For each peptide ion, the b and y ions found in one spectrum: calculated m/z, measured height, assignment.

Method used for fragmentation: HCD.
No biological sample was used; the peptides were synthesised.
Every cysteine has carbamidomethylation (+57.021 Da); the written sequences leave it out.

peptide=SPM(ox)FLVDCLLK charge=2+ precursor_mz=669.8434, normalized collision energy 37
* [147.113,1000] y1
* [185.092,330] b2
* [260.197,800] y2
* [332.127,380] b3
* [373.281,260] y3
* [479.196,480] b4
* [533.312,630] y4
* [592.280,290] b5
* [626.327,190] y10++
* [648.339,680] y5
* [691.348,120] b6
* [747.407,830] y6
* [860.491,640] y7
* [1007.559,670] y8
* [1154.595,70] y9

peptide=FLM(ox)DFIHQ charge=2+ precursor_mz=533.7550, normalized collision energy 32
* [147.076,180] y1
* [261.160,280] b2
* [284.135,970] y2
* [397.219,170] y3
* [403.679,90] y6++
* [460.221,200] y7++
* [460.720,90] b7++
* [523.222,210] b4
* [544.288,210] y4
* [659.315,540] y5
* [806.350,1000] y6
* [919.434,160] y7
* [920.433,100] b7

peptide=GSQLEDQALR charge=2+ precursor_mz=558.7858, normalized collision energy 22
* [145.061,70] b2
* [175.119,230] y1
* [273.119,530] b3
* [288.203,150] y2
* [359.240,160] y3
* [366.188,10] y6++
* [386.203,350] b4
* [422.730,20] y7++
* [486.759,530] y8++
* [515.246,170] b5
* [530.275,70] y9++
* [602.326,560] y5
* [630.273,40] b6
* [731.368,1000] y6
* [758.332,40] b7
* [829.369,50] b8
* [844.452,710] y7
* [942.453,60] b9
* [972.511,40] y8

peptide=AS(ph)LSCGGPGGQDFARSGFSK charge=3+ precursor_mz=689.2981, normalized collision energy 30
* [147.113,40] y1
* [234.145,60] y2
* [239.043,30] b2
* [341.188,90] y6++
* [450.240,30] y8++
* [525.267,30] y5
* [571.783,20] y10++
* [600.294,60] y11++
* [628.805,40] y12++
* [677.331,590] y13++
* [681.368,30] y6
* [705.842,410] y14++
* [734.352,1000] y15++
* [752.405,30] y7
* [814.368,650] y16++
* [857.884,830] y17++
* [899.473,70] y8
* [914.426,50] y18++
* [1014.500,50] y9
* [1142.559,20] y10
* [1199.580,10] y11
* [1256.602,20] y12
* [1353.655,20] y13
* [1467.698,10] y15

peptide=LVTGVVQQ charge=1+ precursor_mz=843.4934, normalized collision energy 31
* [147.076,190] y1
* [213.160,190] b2
* [275.135,450] y2
* [314.207,110] b3
* [371.229,790] b4
* [374.203,300] y3
* [470.297,1000] b5
* [569.366,220] b6
* [631.341,180] y6
* [697.424,80] b7

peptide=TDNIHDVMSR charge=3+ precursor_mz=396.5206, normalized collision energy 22
* [175.119,20] y1
* [217.082,110] b2
* [262.151,40] y2
* [291.138,20] b5++
* [331.125,20] b3
* [348.651,30] b6++
* [372.677,290] y6++
* [393.191,110] y3
* [429.219,120] y7++
* [486.240,500] y8++
* [492.260,70] y4
* [543.753,1000] y9++
* [607.287,180] y5
* [696.295,10] b6
* [744.346,160] y6

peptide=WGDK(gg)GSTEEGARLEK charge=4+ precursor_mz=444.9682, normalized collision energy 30
* [147.113,390] y1
* [244.108,40] b2
* [276.155,70] y2
* [301.140,80] b4++
* [329.651,20] b5++
* [337.203,380] y6++
* [344.849,110] y9+++
* [359.135,110] b3
* [373.167,20] b6++
* [373.860,20] y10+++
* [389.239,70] y3
* [401.725,560] y7++
* [466.246,630] y8++
* [473.579,100] y12+++
* [511.922,290] y13+++
* [516.770,910] y9++
* [530.929,130] y14+++
* [544.253,40] b14+++
* [560.286,530] y10++
* [588.796,1000] y11++
* [601.273,60] b4
* [616.378,70] y5
* [658.294,50] b5
* [673.399,510] y6
* [709.865,40] y12++
* [767.379,100] y13++
* [802.442,410] y7
* [931.484,110] y8

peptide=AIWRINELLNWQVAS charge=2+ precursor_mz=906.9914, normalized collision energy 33
* [177.087,70] y2
* [276.155,30] y3
* [404.214,40] y4
* [442.243,100] b7++
* [498.785,90] b8++
* [527.309,100] b4
* [555.327,80] b9++
* [612.348,60] b10++
* [640.393,50] b5
* [705.388,470] b11++
* [754.436,90] b6
* [769.417,60] b12++
* [818.952,70] b13++
* [883.478,440] b7
* [996.562,540] b8
* [1109.647,700] b9
* [1223.690,1000] b10
* [1409.769,220] b11
* [1537.827,130] b12

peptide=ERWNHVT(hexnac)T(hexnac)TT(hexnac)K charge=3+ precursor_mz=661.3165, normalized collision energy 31
* [147.113,310] y1
* [286.151,120] b2
* [362.170,810] b5++
* [411.704,430] b6++
* [586.273,500] b4
* [723.332,1000] b5
* [822.401,940] b6